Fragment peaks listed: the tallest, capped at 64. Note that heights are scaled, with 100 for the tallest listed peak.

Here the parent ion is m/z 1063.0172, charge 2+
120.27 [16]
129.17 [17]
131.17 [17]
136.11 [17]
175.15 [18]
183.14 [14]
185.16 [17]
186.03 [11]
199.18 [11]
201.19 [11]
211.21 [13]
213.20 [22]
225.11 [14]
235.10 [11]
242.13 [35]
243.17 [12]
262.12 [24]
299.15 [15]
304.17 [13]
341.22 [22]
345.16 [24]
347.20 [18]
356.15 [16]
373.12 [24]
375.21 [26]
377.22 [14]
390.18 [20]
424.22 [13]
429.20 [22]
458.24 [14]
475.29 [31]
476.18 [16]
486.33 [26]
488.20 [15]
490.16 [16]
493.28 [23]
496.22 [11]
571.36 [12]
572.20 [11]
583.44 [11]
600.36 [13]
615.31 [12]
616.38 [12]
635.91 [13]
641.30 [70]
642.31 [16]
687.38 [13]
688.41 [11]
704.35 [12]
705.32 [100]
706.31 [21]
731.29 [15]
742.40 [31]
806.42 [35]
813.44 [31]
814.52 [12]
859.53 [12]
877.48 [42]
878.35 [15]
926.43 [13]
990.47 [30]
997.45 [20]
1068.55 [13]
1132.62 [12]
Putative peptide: IQGGFLDFDAAIATPDQM[Oxidation]AK - very high
Calculated monoisotopic mass: 2124.0198 Da; Intensity explained: 38%; Cleavages seen: 11 of 19; Protein: Large ribosomal subunit protein uL1 (rplA, A0QS46); Residues: 104-123; Taxon: Mycolicibacterium smegmatis; Measured neutral mass: 2124.020 Da
Matched peaks: y4 = 493.28, y6 = 705.32, y7 = 806.42, y8 = 877.48, y9 = 990.47, y11 = 1132.62, b2 = 242.13, b3 = 299.15, b4 = 356.15, b6 = 616.38, b7 = 731.29, y1-H2O = 129.17, y3-H2O = 347.20, b2-NH3 = 225.11, b5-NH3 = 486.33, y4-H2O or a5 = 475.29, y6 13C = 706.31, y8 13C = 878.35

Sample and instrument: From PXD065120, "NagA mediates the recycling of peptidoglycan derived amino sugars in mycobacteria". This one is from Mycolicibacterium smegmatis. The sample: material: whole cells; medium: Middlebrook 7H9; time: mid-exponential phase (OD600 0.8); genotype: wild type. Protease: trypsin. Analysis was carried out on Orbitrap Fusion. Low-resolution MS/MS; allow 0.5 m/z on fragment masses.